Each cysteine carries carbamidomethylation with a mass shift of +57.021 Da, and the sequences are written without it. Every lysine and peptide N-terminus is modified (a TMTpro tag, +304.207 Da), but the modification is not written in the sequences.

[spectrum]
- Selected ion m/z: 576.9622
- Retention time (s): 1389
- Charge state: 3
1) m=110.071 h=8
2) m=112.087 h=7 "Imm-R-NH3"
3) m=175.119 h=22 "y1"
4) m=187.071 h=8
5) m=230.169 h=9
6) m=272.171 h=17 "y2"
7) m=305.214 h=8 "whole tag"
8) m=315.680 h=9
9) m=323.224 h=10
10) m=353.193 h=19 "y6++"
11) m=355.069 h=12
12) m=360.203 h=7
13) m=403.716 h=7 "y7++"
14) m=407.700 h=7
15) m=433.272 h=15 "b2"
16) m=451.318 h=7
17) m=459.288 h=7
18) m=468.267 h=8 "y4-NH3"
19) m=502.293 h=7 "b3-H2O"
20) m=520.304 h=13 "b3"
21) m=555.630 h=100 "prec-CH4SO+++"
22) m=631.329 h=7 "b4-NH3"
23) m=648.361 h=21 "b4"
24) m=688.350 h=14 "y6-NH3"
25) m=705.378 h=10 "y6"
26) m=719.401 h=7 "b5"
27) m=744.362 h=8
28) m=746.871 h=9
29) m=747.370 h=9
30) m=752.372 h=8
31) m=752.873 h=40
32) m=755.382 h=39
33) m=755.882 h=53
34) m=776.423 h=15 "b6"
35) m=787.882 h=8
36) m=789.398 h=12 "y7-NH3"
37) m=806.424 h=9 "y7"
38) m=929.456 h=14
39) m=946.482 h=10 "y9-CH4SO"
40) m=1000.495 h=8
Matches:
1. GASQAGM(+15.99)TGYGRPR, probability 99%
Chemical formula: C65[13C]7H118N22[15N]2O23S
Calculated monoisotopic mass: 1727.8698 Da
Measured neutral mass: 1727.865 Da
Order not fixed by the main ion series: G1-A2, G9-R12

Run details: The biological source of the sample is Homo sapiens. Digestion enzyme: trypsin. These are HCD spectra acquired on Orbitrap Exploris 480.